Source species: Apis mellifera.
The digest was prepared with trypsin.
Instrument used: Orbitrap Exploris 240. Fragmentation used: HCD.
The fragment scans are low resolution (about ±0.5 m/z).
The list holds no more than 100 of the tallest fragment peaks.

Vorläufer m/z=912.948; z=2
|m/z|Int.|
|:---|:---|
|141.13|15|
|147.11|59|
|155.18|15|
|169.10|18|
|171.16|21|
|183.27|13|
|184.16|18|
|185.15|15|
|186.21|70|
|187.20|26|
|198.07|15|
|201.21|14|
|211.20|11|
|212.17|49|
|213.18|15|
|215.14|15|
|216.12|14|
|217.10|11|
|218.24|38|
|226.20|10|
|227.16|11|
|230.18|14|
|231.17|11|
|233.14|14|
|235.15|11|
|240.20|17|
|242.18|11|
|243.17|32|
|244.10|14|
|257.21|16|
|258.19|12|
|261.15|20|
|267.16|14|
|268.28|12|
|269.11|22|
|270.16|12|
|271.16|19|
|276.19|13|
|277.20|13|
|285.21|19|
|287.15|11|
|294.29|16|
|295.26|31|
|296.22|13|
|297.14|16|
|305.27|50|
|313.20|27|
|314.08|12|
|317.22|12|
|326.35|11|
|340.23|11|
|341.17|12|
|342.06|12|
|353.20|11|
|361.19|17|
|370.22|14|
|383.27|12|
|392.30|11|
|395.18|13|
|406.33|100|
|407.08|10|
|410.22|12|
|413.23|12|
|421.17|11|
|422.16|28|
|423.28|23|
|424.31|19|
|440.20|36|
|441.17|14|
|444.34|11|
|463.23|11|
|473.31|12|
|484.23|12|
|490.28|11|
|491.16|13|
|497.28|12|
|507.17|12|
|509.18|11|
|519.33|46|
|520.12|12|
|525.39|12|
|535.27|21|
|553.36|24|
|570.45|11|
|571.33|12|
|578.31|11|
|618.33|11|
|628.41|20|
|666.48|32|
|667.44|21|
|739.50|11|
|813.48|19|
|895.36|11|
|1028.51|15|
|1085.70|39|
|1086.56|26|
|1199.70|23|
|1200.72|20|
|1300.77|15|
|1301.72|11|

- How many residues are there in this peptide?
  Its length is 18 residues.

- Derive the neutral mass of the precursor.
  Applying (m/z − 1.00728) × 2 yields 1823.881 Da.

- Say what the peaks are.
  147.11 (y1 +K) | 218.24 (y2 +A) | 305.27 (y3 +S) | 406.33 (y4 +T) | 519.33 (y5 +I) | 666.48 (y6 +F) | 813.48 (y7 +F) | 1028.51 (y9 +SQ) | 1085.70 (y10 +G) | 1199.70 (y11 +N) | 1300.77 (y12 +T) | 186.21 (b2 +AN) | 257.21 (b3 +A) | 525.39 (b6 +GPN) | 201.21 (y2-17) | 169.10 (b2-17) | 240.20 (b3-17) | 297.14 (b4-17) | 383.27 (a5) | 1086.56 (y10 13C) | 1200.72 (y11 13C) | 1301.72 (y12 13C)

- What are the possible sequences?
  ANAGPNTNGSQFFITSAK
How sure: firm, 99%
Alternatives: none

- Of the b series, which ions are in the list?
  b2, b3 and b6.

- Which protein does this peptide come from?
  Peptidyl-prolyl cis-trans isomerase (409890, A0A7M7R6M6), residues 146 to 163.

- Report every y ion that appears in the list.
  y1, y2, y3, y4, y5, y6, y7, y9, y10, y11 and y12.